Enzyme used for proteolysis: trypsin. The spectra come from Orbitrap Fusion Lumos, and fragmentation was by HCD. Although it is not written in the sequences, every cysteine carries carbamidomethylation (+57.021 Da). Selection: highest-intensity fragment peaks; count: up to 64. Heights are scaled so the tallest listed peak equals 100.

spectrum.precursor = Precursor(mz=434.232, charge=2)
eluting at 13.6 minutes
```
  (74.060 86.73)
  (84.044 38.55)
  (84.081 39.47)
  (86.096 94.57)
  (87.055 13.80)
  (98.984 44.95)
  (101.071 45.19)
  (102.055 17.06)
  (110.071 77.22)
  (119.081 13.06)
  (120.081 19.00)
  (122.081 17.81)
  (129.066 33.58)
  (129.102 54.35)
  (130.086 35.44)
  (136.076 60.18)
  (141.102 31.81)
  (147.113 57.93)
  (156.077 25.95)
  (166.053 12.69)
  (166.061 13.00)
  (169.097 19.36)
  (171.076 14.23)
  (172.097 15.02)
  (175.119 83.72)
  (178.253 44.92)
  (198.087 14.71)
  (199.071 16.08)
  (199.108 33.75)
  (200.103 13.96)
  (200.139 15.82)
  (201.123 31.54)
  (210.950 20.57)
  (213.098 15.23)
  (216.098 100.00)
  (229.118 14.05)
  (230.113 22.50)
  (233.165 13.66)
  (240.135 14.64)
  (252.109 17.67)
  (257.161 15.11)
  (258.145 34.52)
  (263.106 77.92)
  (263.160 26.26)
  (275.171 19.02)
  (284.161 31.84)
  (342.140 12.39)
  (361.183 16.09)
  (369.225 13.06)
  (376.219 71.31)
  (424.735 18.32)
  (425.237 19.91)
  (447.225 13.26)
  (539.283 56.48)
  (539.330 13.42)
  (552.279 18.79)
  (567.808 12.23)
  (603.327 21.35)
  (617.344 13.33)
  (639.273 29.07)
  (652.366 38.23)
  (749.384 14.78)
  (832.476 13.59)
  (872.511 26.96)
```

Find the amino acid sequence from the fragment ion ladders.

The precursor's neutral mass is 866.449 Da, given m/z 434.232 and charge 2+.

From a start of water plus a proton (19.018), the y ions read from the C-terminal end:
y1 147.113: +128.095 = K
y2 275.171: +128.058 = Q
y3 376.219: +101.048 = T
y4 539.283: +163.064 = Y
y5 652.366: +113.083 = L/I
How far from the last y ion to MH+? 215.09 = maybe N + T, or Q + S; order not shown

These steps get as far as <gap 215.09>LYTQK, leaving the gaps open. I and L are not distinguished.

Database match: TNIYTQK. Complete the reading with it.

Gap 215.09 -> TN (215.091)
Its calculated mass is 866.450 Da, and the precursor gives 866.449.

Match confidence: confident
Ion assignments: 216.098 b2; 86.096 Imm-L/I; 74.060 a1; 376.219 y3; 136.076 Imm-Y; 147.113 y1; 539.283 y4; 129.102 y1-H2O; 101.071 Imm-Q; 84.081 Imm-K-NH3; 84.044 Imm-Q-NH3; 652.366 y5; 130.086 y1-NH3; 258.145 y2-NH3; 275.171 y2; 199.071 b2-NH3; 257.161 y2-H2O; 749.384 y6-NH3; 198.087 b2-H2O; 87.055 Imm-N